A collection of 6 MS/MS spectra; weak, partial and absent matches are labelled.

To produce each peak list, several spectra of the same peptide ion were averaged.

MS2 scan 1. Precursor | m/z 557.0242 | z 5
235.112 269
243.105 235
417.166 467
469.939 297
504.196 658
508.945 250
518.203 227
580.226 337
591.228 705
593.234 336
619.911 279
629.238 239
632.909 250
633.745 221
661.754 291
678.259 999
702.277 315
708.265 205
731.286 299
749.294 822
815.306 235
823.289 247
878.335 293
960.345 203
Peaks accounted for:
ion	m/z
y2+ +SH	243.105
y4+ +SS	417.166
y5+ +S	504.196
y6+ +S	591.228
y7+ +S	678.259
y8+ +A	749.294
y9+ +E	878.335
y13++	633.745
y14++ +H	702.277
b2+ +HP	235.112
b5+ +WDG	593.234
b8+ +HDD	960.345
y8-H2O+	731.286
b4-H2O+	518.203
internal PWDGHD	708.265
Proposed peptide: HPWDGHDDHSHGHGHGHEASSSSSSH (prob. 90%)
Modifications: none
Calculated monoisotopic mass: 2780.0845 Da
Order not fixed by the main ion series: H1-P2, W3-G5, H6-D8, H9-G12, G14-H17, S25-H26

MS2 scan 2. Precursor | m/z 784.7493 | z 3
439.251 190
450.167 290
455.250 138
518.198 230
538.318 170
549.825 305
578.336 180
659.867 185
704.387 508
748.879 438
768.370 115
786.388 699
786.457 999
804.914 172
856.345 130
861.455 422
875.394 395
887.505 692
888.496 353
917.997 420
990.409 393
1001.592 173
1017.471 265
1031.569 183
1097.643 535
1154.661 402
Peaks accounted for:
ion	m/z
y7+	786.457
y8+ +T	887.505
y10+ +PL	1097.643
y11+ +G	1154.661
b10-H2O+	1017.471
y8+ isotope	888.496
Proposed peptide: GVTLFDTSDVYGPLTNEILLGK (prob. 60%)

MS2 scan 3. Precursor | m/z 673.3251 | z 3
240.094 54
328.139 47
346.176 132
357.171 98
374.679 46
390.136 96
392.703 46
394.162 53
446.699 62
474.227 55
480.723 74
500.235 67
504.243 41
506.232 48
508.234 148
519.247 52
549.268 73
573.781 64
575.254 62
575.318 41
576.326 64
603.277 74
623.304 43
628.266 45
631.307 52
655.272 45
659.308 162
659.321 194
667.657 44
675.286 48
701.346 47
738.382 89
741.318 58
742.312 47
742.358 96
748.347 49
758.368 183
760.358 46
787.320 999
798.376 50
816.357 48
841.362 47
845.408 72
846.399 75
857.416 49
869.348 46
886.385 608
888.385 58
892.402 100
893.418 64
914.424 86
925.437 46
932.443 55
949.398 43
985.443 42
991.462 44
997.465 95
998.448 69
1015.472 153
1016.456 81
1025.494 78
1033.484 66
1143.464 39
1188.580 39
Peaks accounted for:
ion	m/z
y3+ +GNR	346.176
y5+ +NN(+0.98)	575.254
y7+ +DP	787.320
y7++	394.162
y8+ +V	886.385
y9+ +V	985.443
b6+	659.321
b7+ +V	758.368
b8+ +S	845.408
b9+ +S	932.443
b10+ +T	1033.484
y6-NH3+	655.272
y6-NH3++	328.139
y8-NH3+	869.348
b9-H2O+	914.424
b10-H2O+	1015.472
b10-NH3+	1016.456
a6+	631.307
p-NH3+++	667.657
internal TC(+57.02)Q	390.136
b8+ isotope	846.399
Proposed peptide: GVTC(+57.02)QLVSSTVVDPNN(+0.98)GNR (prob. 95%)
Modifications: carbamidomethylation on C4 and deamidation on N16
Calculated monoisotopic mass: 2016.9535 Da
Order not fixed by the main ion series: G1-L6, D13-P14, N15-N16, G17-R19

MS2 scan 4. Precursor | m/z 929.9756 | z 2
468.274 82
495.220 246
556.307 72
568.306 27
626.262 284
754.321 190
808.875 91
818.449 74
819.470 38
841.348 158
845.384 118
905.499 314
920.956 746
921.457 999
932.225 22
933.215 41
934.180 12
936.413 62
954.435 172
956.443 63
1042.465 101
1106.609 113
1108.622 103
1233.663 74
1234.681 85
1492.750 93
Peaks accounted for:
ion	m/z
y8+	818.449
y9+ +S	905.499
y12+ +QSI	1233.663
y14+ +QM	1492.750
b4+	495.220
b5+ +M	626.262
b6+ +Q	754.321
b7+ +S	841.348
b8+ +I	954.435
b8-H2O+	936.413
p-H2O++	920.956
p-NH3++	921.457
y12+ isotope	1234.681
Proposed peptide: HTQQMQSISASLASLTR (prob. 90%)
Modifications: none
Calculated monoisotopic mass: 1857.9367 Da
Order not fixed by the main ion series: H1-Q3, A10-R17

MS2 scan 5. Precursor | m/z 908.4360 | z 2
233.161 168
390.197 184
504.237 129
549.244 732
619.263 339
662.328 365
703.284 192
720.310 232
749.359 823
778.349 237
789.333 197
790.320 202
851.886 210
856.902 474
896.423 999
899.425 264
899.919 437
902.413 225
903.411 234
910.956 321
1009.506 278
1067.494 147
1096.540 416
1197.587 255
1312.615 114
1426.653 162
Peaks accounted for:
ion	m/z
y5+	549.244
y6+ +L	662.328
y7+ +S	749.359
y8+ +F	896.423
y9+ +I	1009.506
y10+ +S	1096.540
y11+ +T	1197.587
y12+ +D	1312.615
y13+ +N	1426.653
y14++ +E	778.349
y15++ +F	851.886
b3+ +LFE	390.197
b4+ +N	504.237
b5+ +D	619.263
b6+ +T	720.310
b9+ +SIF	1067.494
b6-NH3+	703.284
b7-H2O+	789.333
b7-NH3+	790.320
b8-H2O+	902.413
a2+	233.161
p-H2O++	899.425
p-NH3++	899.919
b8-H2O+ isotope	903.411
Proposed peptide: LFENDTSIFSLGTDEK (prob. 99%)
Modifications: none
Calculated monoisotopic mass: 1814.8574 Da
Order not fixed by the main ion series: G12-K16

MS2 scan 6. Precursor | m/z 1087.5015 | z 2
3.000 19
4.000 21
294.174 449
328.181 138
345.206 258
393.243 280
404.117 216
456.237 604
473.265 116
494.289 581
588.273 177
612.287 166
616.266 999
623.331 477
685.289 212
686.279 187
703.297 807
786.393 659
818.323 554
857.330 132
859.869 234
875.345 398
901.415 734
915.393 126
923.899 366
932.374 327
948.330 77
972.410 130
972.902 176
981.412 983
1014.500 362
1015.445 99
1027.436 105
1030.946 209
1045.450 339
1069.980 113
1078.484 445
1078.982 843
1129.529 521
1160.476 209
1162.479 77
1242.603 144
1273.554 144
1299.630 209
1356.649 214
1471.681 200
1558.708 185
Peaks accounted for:
ion	m/z
y2+ +FK	294.174
y3+ +V	393.243
y4+ +T	494.289
y5+ +E	623.331
y6+ +Y	786.393
y7+ +D	901.415
y8+ +L	1014.500
y9+ +D	1129.529
y10+ +L	1242.603
y11+ +G	1299.630
y12+ +G	1356.649
y13+ +N(+0.98)	1471.681
y14+ +S	1558.708
y15++ +C(+57.02)	859.869
y16++ +Q	923.899
y17++ +D	981.412
y18++ +V	1030.946
b3+ +IVD	328.181
b4+ +Q	456.237
b5+ +C(+57.02)	616.266
b6+ +S	703.297
b7+ +N(+0.98)	818.323
b8+ +G	875.345
b9+ +G	932.374
b10+ +L	1045.450
b11+ +D	1160.476
b12+ +L	1273.554
y16-NH3++	915.393
y17-H2O++	972.410
y17-NH3++	972.902
b6-H2O+	685.289
b6-NH3+	686.279
b8-H2O+	857.330
b10-H2O+	1027.436
a5+	588.273
p-H2O++	1078.484
p-NH3++	1078.982
internal DQC(+57.02)	404.117
Proposed peptide: IVDQC(+57.02)SN(+0.98)GGLDLDYETVFK (prob. 99%)
Modifications: carbamidomethylation on C5 and deamidation on N7
Calculated monoisotopic mass: 2172.9885 Da
Order not fixed by the main ion series: F18-K19

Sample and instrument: The sample was prepared from Zea mays. Fragmentation | CID.